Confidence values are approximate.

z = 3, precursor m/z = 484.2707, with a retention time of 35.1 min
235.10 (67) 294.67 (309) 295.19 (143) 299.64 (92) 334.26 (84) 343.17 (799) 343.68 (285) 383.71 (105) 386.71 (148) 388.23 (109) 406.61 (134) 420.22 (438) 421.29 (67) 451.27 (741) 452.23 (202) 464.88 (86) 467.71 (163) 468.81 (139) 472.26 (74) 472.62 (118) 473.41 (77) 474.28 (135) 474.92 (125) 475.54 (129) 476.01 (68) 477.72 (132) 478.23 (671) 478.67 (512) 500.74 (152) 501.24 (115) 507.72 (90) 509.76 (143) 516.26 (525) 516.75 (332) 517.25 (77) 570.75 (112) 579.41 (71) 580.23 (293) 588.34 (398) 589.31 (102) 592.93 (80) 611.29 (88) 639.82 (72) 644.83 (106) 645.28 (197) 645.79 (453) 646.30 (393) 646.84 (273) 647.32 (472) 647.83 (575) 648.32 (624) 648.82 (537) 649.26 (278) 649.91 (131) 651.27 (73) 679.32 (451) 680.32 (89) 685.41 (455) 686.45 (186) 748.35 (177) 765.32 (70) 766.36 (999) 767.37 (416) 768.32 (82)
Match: (tmtpro)-DC(cam)VSPHK(tmtpro)
Confidence in the match: 99%
Next best: none
Elemental formula: C50[13C]14H105N13[15N]4O18S
Share of listed intensity explained: 49%
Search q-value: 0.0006
Observed mass: 1449.790 Da
Order not shown by the fragments: none
Peak assignments: b4 at 766.36 | y3^2 at 343.17 | y1 at 451.27 | precursor-H2O^3 at 478.23 | y6^2 at 516.26 | y3 at 685.41 | b3 at 679.32 | b1 at 420.22 | b4 iso1 at 767.37 | y2 at 588.34 | y2^2 at 294.67 | b2 at 580.23 | y1 iso1 at 452.23 | y3 iso1 at 686.45 | b4-H2O at 748.35 | b6^2 at 500.74 | y4^2 at 386.71 | b4^2 at 383.71 | y2 iso1 at 589.31 | b3 iso1 at 680.32 | a3 at 651.27 | b1 iso1 at 421.29

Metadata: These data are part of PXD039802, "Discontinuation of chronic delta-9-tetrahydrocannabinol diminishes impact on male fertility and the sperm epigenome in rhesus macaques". Sample from Macaca mulatta. Recorded for this sample: run type: fraction series; material: seminal fluid; mixed conditions: pre-THC, moderate THC, heavy THC and post-discontinuation samples plus pooled reference. Proteins were digested with trypsin. Spectrometer: Orbitrap Fusion. Fragment masses are of low resolution, good to about 0.5 m/z.